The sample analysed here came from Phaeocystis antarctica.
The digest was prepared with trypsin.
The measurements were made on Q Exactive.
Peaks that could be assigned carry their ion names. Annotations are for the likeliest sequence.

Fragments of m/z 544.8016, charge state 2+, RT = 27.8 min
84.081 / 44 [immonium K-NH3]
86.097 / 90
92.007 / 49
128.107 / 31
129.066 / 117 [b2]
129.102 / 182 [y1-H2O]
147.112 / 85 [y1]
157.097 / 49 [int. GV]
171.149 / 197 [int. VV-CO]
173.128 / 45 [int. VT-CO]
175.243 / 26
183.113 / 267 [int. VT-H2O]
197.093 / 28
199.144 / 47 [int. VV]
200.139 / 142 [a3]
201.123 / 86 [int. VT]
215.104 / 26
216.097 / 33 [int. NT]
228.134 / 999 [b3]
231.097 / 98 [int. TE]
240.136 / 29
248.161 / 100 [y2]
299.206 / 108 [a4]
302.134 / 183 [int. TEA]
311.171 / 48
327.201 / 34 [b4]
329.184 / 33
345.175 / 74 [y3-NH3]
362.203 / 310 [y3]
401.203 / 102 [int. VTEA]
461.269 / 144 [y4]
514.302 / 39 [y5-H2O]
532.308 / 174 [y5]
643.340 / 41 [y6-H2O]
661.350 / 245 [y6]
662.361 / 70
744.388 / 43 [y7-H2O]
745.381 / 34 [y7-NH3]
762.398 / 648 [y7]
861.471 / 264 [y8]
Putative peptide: AGVVTEAVNTK (0.99)
Mods: none | Chemical formula: C46H81N13O17 | Calculated mass: 1087.5873 Da | Share of listed intensity explained: 92% | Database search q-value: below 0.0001 | Protein match: Uncharacterized protein (PANT1444_LOCUS10839, A0A7S0EMT2) | Organism: Phaeocystis antarctica | Residues the ladder does not order: A1-G2